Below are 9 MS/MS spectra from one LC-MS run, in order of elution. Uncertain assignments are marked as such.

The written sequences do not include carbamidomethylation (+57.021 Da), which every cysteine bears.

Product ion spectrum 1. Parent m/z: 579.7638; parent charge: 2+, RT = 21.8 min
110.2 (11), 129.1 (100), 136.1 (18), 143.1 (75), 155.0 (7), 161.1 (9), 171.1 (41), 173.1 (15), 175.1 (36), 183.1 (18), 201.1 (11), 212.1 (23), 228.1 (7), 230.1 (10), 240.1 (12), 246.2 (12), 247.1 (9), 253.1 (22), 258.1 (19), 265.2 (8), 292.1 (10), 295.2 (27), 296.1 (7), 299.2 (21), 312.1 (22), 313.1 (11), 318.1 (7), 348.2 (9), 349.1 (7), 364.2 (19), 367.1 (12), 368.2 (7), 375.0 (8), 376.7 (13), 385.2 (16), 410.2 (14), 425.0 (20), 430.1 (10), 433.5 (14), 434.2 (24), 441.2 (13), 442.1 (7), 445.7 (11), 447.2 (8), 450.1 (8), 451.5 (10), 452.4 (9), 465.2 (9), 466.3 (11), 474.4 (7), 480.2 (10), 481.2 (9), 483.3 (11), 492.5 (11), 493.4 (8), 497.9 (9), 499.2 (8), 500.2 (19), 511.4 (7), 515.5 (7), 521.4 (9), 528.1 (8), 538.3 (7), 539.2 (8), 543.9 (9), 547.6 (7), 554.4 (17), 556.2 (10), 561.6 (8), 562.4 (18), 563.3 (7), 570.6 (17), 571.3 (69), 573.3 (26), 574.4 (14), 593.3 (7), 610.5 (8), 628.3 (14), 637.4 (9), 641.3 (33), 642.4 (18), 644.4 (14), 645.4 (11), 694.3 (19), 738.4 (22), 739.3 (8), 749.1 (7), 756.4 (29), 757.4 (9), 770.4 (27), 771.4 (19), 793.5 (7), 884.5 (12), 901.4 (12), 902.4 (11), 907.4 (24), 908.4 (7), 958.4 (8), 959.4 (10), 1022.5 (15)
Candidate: EAGMESIEHR
Reliability: confident, 99%
Molecular formula: C46H75N15O18S
Mass error: -0.4 ppm
Bonds covered: 8 of 9
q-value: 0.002
Stretches of unproven order: E1-A2
Ion assignments:
m/z 175.1: y1 +R
m/z 312.1: y2 +H
m/z 441.2: y3 +E
m/z 554.4: y4 +I
m/z 641.3: y5 +S
m/z 770.4: y6 +E
m/z 901.4: y7 +M
m/z 958.4: y8 +G
m/z 201.1: b2 +EA
m/z 258.1: b3 +G
m/z 295.2: y2-NH3
m/z 183.1: b2-H2O
m/z 240.1: b3-H2O
m/z 500.2: b5-H2O
m/z 173.1: a2
m/z 230.1: a3
m/z 110.2: H immonium
m/z 642.4: y5 isotope

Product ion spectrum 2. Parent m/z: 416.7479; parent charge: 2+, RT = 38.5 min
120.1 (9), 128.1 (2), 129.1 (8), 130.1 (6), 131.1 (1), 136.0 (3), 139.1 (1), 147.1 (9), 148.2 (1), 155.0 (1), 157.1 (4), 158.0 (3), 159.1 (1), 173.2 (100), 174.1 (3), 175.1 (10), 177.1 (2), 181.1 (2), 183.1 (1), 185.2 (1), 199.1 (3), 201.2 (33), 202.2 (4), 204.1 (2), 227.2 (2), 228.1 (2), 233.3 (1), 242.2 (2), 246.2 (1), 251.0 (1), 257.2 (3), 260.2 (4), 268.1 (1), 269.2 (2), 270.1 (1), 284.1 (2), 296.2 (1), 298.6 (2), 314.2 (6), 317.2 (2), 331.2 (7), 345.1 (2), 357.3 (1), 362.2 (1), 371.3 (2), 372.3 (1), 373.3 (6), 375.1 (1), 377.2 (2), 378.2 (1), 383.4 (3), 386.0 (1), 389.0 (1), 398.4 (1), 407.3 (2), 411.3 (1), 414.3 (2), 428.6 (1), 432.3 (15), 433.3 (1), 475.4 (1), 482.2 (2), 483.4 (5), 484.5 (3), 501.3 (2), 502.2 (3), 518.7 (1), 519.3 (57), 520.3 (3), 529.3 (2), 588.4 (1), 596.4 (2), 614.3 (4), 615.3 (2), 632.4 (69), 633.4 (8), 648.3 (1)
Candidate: SLLSTGVR
Reliability: fairly confident, 95%
Molecular formula: C35H65N11O12
Mass error: -0.2 ppm
Bonds covered: 5 of 7
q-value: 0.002
Stretches of unproven order: S1-L2, G6-V7
Ion assignments:
m/z 175.1: y1 +R
m/z 331.2: y3 +GV
m/z 432.3: y4 +T
m/z 519.3: y5 +S
m/z 260.2: y5++
m/z 632.4: y6 +L
m/z 201.2: b2 +SL
m/z 257.2: y2-NH3
m/z 501.3: y5-H2O
m/z 614.3: y6-H2O
m/z 173.2: a2
m/z 433.3: y4 isotope
m/z 520.3: y5 isotope
m/z 633.4: y6 isotope

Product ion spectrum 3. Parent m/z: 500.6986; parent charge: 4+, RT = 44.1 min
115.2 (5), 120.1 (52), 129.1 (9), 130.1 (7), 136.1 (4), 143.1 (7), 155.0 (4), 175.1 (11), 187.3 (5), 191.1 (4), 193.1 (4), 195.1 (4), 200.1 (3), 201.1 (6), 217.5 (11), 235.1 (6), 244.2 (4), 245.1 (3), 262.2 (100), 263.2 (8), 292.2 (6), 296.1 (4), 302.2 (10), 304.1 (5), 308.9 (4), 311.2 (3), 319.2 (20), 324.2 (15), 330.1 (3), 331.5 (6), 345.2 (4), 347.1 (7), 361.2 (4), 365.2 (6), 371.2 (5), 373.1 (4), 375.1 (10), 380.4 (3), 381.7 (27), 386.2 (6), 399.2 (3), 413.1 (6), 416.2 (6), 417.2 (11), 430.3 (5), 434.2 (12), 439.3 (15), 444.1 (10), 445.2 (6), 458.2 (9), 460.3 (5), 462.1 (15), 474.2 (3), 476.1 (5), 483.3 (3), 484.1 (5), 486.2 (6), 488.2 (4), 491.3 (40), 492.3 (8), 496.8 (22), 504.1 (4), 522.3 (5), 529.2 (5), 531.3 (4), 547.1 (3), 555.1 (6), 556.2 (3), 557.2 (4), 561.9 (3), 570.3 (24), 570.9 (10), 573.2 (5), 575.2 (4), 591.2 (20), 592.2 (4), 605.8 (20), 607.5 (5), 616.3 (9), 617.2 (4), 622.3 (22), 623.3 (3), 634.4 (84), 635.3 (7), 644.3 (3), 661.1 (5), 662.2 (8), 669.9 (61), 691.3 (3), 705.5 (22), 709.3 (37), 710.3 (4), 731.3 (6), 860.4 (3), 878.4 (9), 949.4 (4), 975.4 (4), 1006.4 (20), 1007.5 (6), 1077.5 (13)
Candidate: no confident match

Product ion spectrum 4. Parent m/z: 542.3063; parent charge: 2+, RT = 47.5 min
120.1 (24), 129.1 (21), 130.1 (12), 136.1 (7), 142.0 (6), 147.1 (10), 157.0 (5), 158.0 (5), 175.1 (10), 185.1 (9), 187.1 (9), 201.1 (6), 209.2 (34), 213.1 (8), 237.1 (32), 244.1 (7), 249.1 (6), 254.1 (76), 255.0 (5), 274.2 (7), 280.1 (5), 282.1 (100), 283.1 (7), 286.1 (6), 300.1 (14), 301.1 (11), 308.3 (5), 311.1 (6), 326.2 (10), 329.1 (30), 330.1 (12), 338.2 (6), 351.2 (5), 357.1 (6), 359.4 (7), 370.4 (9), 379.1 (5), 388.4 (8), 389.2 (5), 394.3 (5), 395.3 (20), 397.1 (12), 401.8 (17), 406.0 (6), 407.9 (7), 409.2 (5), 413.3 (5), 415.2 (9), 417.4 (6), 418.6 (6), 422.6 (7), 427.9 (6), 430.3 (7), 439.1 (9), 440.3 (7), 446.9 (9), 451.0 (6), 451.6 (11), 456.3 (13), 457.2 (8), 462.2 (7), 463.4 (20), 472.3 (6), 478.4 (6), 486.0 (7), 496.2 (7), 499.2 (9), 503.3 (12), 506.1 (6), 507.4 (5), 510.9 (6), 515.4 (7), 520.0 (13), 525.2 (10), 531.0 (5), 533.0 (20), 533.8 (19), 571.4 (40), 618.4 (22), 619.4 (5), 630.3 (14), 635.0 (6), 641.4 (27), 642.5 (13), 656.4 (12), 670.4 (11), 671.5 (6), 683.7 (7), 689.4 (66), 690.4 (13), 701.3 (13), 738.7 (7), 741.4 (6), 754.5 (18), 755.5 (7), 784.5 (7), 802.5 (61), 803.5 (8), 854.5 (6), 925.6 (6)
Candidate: NVDLADLVPK
Reliability: fairly confident, 85%
Molecular formula: C48H82N12O16
Mass error: +0.8 ppm
Bonds covered: 6 of 9
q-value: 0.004
Stretches of unproven order: N1-D3, L4-A5
Ion assignments:
m/z 147.1: y1 +K
m/z 244.1: y2 +P
m/z 456.3: y4 +LV
m/z 571.4: y5 +D
m/z 329.1: b3 +NVD
m/z 741.4: b7
m/z 129.1: y1-H2O
m/z 326.2: y3-NH3
m/z 311.1: b3-H2O
m/z 496.2: b5-NH3

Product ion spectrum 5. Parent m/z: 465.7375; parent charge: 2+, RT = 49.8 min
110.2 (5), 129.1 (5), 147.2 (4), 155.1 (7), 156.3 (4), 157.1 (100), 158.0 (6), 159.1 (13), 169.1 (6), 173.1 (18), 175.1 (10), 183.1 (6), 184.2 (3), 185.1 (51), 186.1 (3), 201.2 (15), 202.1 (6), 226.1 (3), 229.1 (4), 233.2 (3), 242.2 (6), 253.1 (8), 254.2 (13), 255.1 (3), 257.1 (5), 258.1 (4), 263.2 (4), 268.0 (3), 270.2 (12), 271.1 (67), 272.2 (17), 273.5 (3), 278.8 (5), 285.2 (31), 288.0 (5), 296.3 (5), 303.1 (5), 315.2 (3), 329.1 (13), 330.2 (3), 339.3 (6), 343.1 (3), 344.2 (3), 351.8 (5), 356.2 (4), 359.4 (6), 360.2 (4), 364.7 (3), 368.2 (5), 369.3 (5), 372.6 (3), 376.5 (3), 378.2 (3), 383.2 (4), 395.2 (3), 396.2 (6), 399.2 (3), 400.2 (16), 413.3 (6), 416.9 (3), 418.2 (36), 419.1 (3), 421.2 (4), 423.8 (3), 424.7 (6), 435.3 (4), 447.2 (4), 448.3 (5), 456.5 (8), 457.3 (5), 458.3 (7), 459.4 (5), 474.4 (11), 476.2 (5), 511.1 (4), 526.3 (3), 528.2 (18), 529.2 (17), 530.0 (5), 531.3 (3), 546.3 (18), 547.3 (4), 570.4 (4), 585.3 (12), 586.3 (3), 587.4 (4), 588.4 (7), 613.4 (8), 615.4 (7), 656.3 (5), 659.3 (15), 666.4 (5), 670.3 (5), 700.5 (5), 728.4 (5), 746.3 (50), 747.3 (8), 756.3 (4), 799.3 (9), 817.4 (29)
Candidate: LASLQFHD
Reliability: confident, 98%
Molecular formula: C42H63N11O13
Mass error: -0.3 ppm
Bonds covered: 6 of 7
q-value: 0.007
Stretches of unproven order: H7-D8
Ion assignments:
m/z 271.1: y2 +HD
m/z 418.2: y3 +F
m/z 546.3: y4 +Q
m/z 659.3: y5 +L
m/z 746.3: y6 +S
m/z 817.4: y7 +A
m/z 185.1: b2 +LA
m/z 272.2: b3 +S
m/z 253.1: y2-H2O
m/z 528.2: y4-H2O
m/z 799.3: y7-H2O
m/z 254.2: b3-H2O
m/z 157.1: a2
m/z 400.2: y3-H2O or y7-H2O++
m/z 456.5: precursor-H2O++
m/z 419.1: y3 isotope
m/z 547.3: y4 isotope
m/z 747.3: y6 isotope

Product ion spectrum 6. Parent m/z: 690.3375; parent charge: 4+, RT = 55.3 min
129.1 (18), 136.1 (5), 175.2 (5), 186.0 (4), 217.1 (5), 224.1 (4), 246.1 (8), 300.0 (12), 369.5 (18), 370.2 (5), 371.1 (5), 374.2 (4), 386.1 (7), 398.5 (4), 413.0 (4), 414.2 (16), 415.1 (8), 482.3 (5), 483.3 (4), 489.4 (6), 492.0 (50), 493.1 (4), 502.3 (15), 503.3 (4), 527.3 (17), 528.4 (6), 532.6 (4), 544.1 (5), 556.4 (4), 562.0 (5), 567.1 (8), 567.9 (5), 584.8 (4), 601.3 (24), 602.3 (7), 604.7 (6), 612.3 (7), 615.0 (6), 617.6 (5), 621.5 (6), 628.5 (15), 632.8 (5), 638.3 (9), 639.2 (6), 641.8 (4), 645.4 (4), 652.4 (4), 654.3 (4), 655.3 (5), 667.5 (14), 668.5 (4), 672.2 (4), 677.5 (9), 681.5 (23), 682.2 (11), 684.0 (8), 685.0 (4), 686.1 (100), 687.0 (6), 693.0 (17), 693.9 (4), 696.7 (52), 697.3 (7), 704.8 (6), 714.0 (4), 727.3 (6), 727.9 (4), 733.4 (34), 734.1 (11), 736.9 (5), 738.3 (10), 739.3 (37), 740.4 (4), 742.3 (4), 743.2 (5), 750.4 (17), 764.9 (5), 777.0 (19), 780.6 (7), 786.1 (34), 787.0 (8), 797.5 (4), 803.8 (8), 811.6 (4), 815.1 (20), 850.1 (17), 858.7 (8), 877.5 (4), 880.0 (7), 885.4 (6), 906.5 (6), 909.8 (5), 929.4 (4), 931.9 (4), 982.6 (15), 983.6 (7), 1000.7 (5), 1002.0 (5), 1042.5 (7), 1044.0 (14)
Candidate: no reliable match

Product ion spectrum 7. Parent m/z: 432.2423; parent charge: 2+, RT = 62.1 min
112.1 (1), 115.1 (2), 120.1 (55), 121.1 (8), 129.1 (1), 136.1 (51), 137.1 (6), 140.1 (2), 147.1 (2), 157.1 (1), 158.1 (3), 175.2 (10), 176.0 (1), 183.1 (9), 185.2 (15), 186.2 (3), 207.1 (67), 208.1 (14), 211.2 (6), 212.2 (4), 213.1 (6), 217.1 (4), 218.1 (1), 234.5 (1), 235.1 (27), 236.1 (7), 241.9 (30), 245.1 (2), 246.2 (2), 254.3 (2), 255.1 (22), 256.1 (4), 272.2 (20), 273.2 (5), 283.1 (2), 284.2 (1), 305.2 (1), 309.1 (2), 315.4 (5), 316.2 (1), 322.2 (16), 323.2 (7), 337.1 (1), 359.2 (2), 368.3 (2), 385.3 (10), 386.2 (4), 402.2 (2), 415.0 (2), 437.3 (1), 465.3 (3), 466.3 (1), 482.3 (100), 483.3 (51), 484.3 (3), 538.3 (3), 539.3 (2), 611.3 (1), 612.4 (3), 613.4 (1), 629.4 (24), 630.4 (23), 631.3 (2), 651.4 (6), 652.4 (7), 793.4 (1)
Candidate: AYFPLPR
Reliability: fairly confident, 95%
Molecular formula: C43H62N10O9
Mass error: -0.1 ppm
Bonds covered: 5 of 6
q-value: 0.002
Stretches of unproven order: A1-Y2
Ion assignments:
m/z 175.2: y1 +R
m/z 272.2: y2 +P
m/z 385.3: y3 +L
m/z 482.3: y4 +P
m/z 241.9: y4++
m/z 629.4: y5 +F
m/z 315.4: y5++
m/z 235.1: b2 +AY
m/z 158.1: y1-NH3
m/z 255.1: y2-NH3
m/z 368.3: y3-NH3
m/z 465.3: y4-NH3
m/z 612.4: y5-NH3
m/z 217.1: b2-H2O
m/z 207.1: a2
m/z 120.1: F immonium
m/z 136.1: Y immonium
m/z 466.3: y4-NH3 isotope
m/z 613.4: y5-NH3 isotope

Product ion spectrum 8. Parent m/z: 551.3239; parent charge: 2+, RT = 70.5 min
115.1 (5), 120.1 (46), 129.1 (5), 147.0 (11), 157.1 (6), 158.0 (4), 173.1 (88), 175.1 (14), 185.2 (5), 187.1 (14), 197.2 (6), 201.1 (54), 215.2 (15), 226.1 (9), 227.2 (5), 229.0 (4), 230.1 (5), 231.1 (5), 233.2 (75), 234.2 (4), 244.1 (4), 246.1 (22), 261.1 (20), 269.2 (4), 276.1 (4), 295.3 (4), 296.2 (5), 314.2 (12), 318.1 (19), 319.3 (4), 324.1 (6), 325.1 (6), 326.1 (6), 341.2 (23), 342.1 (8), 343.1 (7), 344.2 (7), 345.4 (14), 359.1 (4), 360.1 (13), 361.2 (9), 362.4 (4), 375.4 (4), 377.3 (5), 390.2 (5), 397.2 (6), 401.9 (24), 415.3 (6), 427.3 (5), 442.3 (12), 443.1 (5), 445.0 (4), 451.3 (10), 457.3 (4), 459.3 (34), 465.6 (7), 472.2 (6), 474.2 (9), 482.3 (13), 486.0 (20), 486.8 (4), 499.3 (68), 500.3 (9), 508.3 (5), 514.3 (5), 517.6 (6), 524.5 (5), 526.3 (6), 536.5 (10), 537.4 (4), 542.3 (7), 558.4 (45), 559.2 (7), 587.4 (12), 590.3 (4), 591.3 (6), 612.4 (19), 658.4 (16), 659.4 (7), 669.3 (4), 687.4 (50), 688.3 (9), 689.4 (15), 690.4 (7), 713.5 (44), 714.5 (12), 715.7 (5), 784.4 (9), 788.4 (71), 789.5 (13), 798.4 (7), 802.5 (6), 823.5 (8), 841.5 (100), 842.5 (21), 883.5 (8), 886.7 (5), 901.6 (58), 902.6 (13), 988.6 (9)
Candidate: LFGATLPQVR
Reliability: confident, 99%
Molecular formula: C51H84N14O13
Mass error: -0.9 ppm
Bonds covered: 7 of 9
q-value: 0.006
Stretches of unproven order: P7-V9
Ion assignments:
m/z 175.1: y1 +R
m/z 499.3: y4 +PQV
m/z 612.4: y5 +L
m/z 713.5: y6 +T
m/z 784.4: y7 +A
m/z 841.5: y8 +G
m/z 988.6: y9 +F
m/z 261.1: b2 +LF
m/z 318.1: b3 +G
m/z 157.1: y1-H2O
m/z 482.3: y4-NH3
m/z 823.5: y8-H2O
m/z 486.0: y9-H2O++
m/z 472.2: b5-H2O
m/z 233.2: a2
m/z 120.1: F immonium
m/z 500.3: y4 isotope
m/z 714.5: y6 isotope
m/z 842.5: y8 isotope

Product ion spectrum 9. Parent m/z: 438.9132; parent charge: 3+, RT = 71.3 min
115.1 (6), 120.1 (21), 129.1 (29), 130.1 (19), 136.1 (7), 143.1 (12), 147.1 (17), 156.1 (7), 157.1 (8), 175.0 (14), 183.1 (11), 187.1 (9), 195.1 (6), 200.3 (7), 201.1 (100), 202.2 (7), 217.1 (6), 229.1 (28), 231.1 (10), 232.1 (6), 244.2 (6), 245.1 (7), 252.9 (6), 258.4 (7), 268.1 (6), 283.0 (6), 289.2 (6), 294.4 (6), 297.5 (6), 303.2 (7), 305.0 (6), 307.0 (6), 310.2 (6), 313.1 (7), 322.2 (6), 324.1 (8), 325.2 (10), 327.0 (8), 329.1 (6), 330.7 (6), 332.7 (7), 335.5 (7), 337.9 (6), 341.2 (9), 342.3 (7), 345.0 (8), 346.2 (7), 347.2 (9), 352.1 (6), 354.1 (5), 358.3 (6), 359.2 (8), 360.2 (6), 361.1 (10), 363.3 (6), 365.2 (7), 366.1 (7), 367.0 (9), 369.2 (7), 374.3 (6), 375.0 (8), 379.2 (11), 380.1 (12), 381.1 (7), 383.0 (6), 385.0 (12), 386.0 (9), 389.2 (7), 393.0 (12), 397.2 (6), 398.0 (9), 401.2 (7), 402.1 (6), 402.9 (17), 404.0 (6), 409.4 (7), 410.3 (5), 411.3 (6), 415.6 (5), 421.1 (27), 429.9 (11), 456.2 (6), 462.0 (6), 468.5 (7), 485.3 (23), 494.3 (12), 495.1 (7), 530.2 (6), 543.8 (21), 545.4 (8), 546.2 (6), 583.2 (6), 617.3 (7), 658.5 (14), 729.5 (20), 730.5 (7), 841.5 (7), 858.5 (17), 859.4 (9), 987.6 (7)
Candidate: unknown

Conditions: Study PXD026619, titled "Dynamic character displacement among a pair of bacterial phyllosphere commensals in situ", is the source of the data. Organisms in this study: Rhizobium sp. Leaf68 and Sphingomonas sp. Leaf257. Two leaf commensal bacteria, Sphingomonas Leaf257 and Rhizobium Leaf68, were recovered from Arabidopsis phyllosphere after mono- or co-colonization and their proteomes compared. Growth on agar served as a reference to in planta conditions. The aim was to test whether co-occurrence shifts proteome allocation. Protein digestion was performed with trypsin. Setup: Orbitrap Fusion, HCD. Expect fragment mass errors of up to 0.5 m/z.